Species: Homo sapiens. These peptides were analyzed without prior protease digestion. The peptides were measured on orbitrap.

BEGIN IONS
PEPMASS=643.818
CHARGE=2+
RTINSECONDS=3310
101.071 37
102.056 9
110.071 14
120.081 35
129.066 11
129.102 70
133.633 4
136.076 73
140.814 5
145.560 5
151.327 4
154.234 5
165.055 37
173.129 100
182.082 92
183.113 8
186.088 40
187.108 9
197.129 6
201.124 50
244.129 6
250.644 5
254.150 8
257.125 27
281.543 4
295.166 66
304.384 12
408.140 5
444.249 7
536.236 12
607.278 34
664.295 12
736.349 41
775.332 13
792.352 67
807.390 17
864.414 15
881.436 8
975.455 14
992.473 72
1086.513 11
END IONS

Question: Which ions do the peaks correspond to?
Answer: 182.082 [y1 +Y] | 295.166 [y2 +L] | 1086.513 [y9] | 201.124 [b2 +TV] | 444.249 [b4 +KD] | 736.349 [b6 +YE] | 807.390 [b7 +A] | 864.414 [b8 +G] | 992.473 [b9 +Q] | 183.113 [b2-H2O] | 173.129 [a2] | 129.066 [internal AG] | 186.088 [internal GQ] | 244.129 [internal KD] | 257.125 [internal AGQ] | 408.140 [internal DYE] | 536.236 [internal KDYE] | 101.071 [imm(Q)] | 102.056 [imm(E)] | 136.076 [imm(Y)]

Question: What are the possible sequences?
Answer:
1) TVKDYEAGQLY 99%